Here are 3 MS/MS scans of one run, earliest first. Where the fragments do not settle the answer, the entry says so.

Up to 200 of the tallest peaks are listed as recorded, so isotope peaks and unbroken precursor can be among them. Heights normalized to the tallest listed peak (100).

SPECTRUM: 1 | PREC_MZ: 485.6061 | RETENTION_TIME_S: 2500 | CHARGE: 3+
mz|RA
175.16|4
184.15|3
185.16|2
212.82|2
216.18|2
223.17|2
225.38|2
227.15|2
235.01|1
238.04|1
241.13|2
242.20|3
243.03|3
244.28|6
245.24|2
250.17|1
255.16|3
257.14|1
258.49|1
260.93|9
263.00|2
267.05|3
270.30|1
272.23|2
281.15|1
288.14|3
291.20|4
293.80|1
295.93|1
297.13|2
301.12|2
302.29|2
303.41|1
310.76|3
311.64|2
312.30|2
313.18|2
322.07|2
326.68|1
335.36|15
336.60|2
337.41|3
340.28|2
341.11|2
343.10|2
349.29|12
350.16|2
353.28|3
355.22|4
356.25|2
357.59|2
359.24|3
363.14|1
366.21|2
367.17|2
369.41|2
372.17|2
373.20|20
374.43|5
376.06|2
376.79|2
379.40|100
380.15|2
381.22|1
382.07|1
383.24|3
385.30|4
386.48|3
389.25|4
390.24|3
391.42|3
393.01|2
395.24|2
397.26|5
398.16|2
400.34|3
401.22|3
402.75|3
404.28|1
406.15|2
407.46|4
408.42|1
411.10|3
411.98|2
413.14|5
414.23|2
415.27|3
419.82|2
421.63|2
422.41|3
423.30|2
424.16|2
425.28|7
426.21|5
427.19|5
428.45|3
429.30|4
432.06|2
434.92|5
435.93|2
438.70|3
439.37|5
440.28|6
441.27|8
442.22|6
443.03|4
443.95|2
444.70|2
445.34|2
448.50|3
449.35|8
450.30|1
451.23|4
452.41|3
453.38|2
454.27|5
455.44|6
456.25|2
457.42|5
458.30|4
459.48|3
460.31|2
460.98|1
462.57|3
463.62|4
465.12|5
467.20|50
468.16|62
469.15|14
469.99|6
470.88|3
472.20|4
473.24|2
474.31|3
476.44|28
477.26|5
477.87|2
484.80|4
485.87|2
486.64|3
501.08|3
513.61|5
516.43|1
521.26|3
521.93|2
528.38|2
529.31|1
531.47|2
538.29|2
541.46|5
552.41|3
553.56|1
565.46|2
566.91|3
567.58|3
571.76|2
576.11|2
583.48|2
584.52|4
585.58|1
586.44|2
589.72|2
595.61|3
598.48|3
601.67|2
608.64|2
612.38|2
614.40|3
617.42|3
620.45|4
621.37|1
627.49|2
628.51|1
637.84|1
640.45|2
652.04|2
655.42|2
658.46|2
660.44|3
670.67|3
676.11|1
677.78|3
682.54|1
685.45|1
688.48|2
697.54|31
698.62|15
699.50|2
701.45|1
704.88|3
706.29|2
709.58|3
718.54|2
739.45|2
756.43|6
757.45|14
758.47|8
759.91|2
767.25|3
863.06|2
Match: LKDAIGVPEDQLR selected as M+1
How sure: secure, 99%
Fragment ions:
ion	m/z
y_1	175.16
y_6	757.45
y_6^2+	379.40
b_2	242.20
b_7	697.54
b_7^2+	349.29
b_7 iso1	698.62
y_6 iso1	758.47

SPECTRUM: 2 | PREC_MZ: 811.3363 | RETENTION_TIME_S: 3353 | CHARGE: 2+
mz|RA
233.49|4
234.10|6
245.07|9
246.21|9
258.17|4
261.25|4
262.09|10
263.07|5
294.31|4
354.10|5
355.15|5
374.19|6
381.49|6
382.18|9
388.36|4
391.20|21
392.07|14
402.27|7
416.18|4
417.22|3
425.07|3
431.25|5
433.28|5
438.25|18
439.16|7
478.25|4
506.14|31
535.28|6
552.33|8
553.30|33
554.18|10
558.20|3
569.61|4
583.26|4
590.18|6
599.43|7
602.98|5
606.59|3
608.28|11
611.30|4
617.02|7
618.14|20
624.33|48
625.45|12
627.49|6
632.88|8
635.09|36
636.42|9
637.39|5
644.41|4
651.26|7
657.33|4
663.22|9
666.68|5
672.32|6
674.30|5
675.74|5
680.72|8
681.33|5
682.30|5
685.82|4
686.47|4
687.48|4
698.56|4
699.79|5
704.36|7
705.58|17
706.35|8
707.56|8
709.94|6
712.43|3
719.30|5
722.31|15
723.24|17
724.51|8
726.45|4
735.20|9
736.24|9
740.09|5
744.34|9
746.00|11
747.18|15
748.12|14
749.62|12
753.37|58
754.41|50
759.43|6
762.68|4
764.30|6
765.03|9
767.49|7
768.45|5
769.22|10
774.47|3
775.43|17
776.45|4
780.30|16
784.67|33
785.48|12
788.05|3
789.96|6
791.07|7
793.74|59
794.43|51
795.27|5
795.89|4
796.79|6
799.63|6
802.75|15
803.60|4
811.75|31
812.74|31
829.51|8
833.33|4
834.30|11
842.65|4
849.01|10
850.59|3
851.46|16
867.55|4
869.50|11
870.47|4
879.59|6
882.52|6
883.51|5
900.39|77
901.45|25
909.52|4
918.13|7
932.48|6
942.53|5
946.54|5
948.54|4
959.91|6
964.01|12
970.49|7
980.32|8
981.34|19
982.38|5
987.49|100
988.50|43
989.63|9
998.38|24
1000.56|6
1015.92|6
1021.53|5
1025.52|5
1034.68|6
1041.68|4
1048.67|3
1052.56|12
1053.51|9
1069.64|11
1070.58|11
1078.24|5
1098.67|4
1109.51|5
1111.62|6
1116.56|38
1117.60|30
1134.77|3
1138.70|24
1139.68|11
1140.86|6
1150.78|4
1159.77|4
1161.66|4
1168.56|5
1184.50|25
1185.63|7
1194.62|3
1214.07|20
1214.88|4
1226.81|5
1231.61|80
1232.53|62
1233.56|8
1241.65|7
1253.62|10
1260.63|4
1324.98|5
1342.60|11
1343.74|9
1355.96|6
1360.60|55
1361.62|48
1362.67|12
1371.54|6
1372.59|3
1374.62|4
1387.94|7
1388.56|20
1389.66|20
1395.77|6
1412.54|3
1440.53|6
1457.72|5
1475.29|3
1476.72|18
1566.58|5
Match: NFEDESFEAN(deam)GFSK
How sure: secure, 98%
Fragment ions:
ion	m/z
y_4	438.25
y_5	553.30
y_6	624.33
y_7	753.37
y_8	900.39
y_9	987.49
y_10	1116.56
y_11	1231.61
y_12	1360.60
b_2	262.09
b_3	391.20
b_4	506.14
b_5	635.09
b_6	722.31
b_7	869.50
b_8	998.38
b_10	1184.50
b_12	1388.56
y_5-H2O	535.28
y_12-H2O	1342.60
b_2-NH3	245.07
b_3-NH3	374.19
b_5-NH3	618.14
b_6-H2O	704.36
b_8-NH3	981.34
b_12-NH3	1371.54
a_4	478.25
y_4 iso1	439.16
y_5 iso1	554.18
y_6 iso1	625.45
b_7 iso1	870.47
y_8 iso1	901.45
b_8-NH3 iso1	982.38
y_9 iso1	988.50
y_10 iso1	1117.60
b_10 iso1	1185.63
y_11 iso1	1232.53
y_12-H2O iso1	1343.74
y_12 iso1	1361.62
b_12-NH3 iso1	1372.59
b_12 iso1	1389.66

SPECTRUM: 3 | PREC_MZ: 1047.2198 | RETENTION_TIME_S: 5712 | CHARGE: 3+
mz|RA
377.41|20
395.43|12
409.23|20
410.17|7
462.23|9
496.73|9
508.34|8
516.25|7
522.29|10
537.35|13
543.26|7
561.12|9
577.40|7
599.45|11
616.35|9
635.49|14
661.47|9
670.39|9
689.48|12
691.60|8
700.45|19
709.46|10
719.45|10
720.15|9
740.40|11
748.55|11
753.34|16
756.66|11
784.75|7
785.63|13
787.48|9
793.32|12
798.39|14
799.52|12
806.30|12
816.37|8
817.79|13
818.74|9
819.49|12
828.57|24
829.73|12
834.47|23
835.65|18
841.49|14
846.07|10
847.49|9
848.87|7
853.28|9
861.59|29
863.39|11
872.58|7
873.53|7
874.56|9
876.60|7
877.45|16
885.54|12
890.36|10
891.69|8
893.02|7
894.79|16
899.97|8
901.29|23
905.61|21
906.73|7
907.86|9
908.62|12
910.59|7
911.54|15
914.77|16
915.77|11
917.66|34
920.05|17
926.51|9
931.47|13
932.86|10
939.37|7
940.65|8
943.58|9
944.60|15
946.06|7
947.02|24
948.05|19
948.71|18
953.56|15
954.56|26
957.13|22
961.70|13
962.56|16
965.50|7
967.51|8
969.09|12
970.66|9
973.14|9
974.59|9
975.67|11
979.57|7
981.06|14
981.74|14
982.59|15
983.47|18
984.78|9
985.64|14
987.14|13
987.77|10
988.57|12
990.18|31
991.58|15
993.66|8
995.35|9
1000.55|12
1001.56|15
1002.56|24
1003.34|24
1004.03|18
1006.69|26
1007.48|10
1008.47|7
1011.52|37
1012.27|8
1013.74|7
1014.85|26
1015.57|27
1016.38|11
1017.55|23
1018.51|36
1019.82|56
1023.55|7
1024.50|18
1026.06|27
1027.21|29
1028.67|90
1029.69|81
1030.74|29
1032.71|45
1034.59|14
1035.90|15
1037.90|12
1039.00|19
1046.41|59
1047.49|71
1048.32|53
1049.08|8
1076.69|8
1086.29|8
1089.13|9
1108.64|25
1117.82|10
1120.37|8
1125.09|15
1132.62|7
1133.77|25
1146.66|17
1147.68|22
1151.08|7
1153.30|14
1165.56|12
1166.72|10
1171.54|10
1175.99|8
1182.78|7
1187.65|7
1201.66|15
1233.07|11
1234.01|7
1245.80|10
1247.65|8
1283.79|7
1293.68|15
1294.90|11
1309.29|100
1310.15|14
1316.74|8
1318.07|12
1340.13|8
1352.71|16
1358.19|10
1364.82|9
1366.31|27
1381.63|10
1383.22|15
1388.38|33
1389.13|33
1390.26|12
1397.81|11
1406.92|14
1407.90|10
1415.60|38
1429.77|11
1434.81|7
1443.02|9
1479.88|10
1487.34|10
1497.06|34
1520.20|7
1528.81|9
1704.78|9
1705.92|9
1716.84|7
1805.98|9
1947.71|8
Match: SIAQFQNTQFQLANLATEVEAAQLLVYK selected as M+1
How sure: favoured, 70%
Other possibilities: SIAQFQNTQFQLAN(deam)LATEVEAAQLLVYK - outside chance, 20%
Deamidation and a 13C precursor both add about 1 Da.
Fragment ions (best match):
ion	m/z
y_3	409.23
y_4	522.29
y_5	635.49
y_7	834.47
y_8	905.61
y_9	1034.59
y_10	1133.77
y_13	1434.81
y_18^2+	987.77
y_20^2+	1125.09
y_21^2+	1175.99
b_8	890.36
b_9	1018.51
b_10	1165.56
b_11	1293.68
b_15	1704.78
b_20^2+	1117.82
b_21^2+	1153.30
b_24^2+	1309.29
b_26^2+	1415.60
b_27^2+	1497.06
b_8-NH3	873.53
y_3 iso1	410.17
y_8 iso1	906.73
b_10 iso1	1166.72
b_15 iso1	1705.92

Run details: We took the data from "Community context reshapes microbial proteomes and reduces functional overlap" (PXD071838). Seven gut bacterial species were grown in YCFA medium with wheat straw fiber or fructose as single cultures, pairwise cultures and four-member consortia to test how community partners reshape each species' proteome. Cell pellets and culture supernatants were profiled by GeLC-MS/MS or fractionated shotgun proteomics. Proteolysis was carried out with trypsin. The method of fragmentation was CID. The fragment scans are low resolution (about ±0.5 m/z).